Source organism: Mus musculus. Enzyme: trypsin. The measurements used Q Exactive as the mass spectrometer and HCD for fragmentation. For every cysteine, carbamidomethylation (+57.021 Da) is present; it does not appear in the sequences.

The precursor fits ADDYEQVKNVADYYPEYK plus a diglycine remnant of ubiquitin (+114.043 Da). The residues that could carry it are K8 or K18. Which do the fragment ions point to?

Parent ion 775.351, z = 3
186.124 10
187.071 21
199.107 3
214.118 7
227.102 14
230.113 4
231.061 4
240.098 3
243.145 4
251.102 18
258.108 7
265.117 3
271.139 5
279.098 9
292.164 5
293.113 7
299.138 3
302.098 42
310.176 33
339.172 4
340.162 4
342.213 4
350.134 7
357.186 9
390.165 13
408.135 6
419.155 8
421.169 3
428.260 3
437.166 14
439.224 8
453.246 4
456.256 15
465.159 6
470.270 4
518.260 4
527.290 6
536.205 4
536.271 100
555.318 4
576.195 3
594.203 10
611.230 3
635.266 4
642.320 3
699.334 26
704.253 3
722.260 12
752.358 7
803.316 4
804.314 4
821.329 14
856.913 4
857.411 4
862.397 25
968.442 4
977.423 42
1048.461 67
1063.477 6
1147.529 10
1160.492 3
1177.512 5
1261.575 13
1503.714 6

The evidence from y(4) at 536.271, y(7) at 977.423 and y(8) at 1048.461 fits K8 and not K18. The location is K8: ADDYEQVK(gg)NVADYYPEYK.

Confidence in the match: very high, 99%
Peak identities: y(2) (310.176), y(4) (536.271), y(5) (699.334), y(6) (862.397), y(7) (977.423), y(8) (1048.461), y(9) (1147.529), y(10) (1261.575), y(11) (1503.714), y(11)++ (752.358), b(2) (187.071), b(3) (302.098), b(4) (465.159), b(5) (594.203), b(6) (722.260), b(7) (821.329), b(8) (1063.477), b(9) (1177.512), y(2)-H2O (292.164), y(4)-H2O (518.260), y(13)-H2O++ (856.913), y(13)-NH3++ (857.411), b(5)-H2O (576.195), b(6)-H2O (704.253), b(7)-H2O (803.316), b(9)-NH3 (1160.492), a(4) (437.166), int NV-CO (186.124), int PE-CO (199.107), int NV (214.118), int PE (227.102), int EQ-CO (230.113), int DD (231.061), int EQ-H2O (240.098), int DY-CO (251.102), int EQ (258.108), int YE-CO (265.117), int DY (279.098), int YE (293.113), int VK(gg) (342.213), int ADY (350.134), int K(gg)N (357.186), int YPE (390.165), int YEQ (421.169), int VK(gg)N (456.256), int QVK(gg) (470.270), int K(gg)NVA (527.290)